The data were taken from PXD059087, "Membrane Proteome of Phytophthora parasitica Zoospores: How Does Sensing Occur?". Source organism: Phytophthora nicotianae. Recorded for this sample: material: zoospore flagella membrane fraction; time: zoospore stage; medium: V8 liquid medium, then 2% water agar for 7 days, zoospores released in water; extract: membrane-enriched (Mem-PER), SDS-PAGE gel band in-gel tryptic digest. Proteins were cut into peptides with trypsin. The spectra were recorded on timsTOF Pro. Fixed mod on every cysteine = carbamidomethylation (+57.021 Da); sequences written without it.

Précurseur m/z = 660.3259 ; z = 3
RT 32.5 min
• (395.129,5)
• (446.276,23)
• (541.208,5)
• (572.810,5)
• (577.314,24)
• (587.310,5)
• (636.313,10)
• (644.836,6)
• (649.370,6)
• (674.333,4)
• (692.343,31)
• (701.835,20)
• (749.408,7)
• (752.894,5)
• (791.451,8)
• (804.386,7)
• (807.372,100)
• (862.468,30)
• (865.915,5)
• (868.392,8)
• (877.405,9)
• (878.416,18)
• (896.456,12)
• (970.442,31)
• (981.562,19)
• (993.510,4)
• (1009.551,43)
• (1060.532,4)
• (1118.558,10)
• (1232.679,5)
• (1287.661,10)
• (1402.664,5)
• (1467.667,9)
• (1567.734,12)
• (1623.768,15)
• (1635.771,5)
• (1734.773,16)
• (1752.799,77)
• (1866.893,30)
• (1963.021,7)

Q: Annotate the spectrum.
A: y4 = 446.276, y5 +M = 577.314, y6 +D = 692.343, y7 +D = 807.372, y8 +Y = 970.442, y13 = 1467.667, y15 +GV = 1623.768, y16 +E = 1752.799, b6 = 649.370, b8 +AA = 791.451, b9 +A = 862.468, b10 +F = 1009.551, b12 +YD = 1287.661, b13 +D = 1402.664, b13 2+ = 701.835, y6-H2O = 674.333, y16-H2O = 1734.773, y16-NH3 2+ = 868.392, a10 = 981.562

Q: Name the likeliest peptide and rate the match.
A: LLEGVHAAAFYDDMTLGR, almost certain

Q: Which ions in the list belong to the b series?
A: b6, b8, b9, b10, b12 and b13.

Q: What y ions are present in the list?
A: y4, y5, y6, y7, y8, y13, y15 and y16.

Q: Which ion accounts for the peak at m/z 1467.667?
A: What appears at m/z 1467.667 is y13, namely the last 13 residues (HAAAFYDDMTLGR), charge 1+.

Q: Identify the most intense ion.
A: m/z 807.372 corresponds to y7, i.e. the last 7 residues (DDMTLGR), charge 1+.